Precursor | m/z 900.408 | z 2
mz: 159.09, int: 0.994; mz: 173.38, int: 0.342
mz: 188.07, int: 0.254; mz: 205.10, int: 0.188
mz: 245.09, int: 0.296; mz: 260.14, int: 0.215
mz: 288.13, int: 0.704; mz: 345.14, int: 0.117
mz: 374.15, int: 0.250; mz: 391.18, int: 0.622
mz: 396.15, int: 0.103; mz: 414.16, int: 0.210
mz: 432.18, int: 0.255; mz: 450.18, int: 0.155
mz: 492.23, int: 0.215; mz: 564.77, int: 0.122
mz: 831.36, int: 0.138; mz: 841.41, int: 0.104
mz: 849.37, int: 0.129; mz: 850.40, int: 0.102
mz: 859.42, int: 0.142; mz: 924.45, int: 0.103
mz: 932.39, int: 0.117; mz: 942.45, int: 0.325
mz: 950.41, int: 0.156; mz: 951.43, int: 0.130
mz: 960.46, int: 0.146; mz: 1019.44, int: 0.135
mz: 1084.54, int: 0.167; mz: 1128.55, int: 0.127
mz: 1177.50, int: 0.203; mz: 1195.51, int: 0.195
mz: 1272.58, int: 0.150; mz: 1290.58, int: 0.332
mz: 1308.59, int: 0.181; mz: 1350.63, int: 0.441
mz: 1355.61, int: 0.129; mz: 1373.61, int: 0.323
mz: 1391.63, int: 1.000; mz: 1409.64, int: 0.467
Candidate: SSSTSPSGSATSGTITWW (good, 90%)
Modifications: none | Explained intensity: 67% | Bonds covered: 7 of 17 | Protein's organism: Ferrimicrobium acidiphilum | Precursor neutral mass: 1798.801 Da
Labelled peaks: imm(W) (159.09), y1 (205.10), int(TW-28) (260.14), int(TW) (288.13), b4-18 (345.14), y2 (391.18), b5-18 (432.18), b5 (450.18), y3 (492.23), b10-18 (831.36), b10 (849.37), y7 (850.40), b11-18 (932.39), b11 (950.41), b12-18 (1019.44), b14-18 (1177.50), b14 (1195.51), b15-18 (1290.58), b15 (1308.59), y13 (1350.63), b16-18 (1391.63), b16 (1409.64)

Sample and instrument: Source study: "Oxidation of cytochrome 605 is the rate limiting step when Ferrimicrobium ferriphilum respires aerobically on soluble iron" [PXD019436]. The origin of the sample is Ferrimicrobium acidiphilum DSM 19497. Conditions of this sample: strain: DSM 19497; material: cells. The protein sample was treated with trypsin for digestion. Data were collected with HCD fragmentation on Orbitrap Fusion.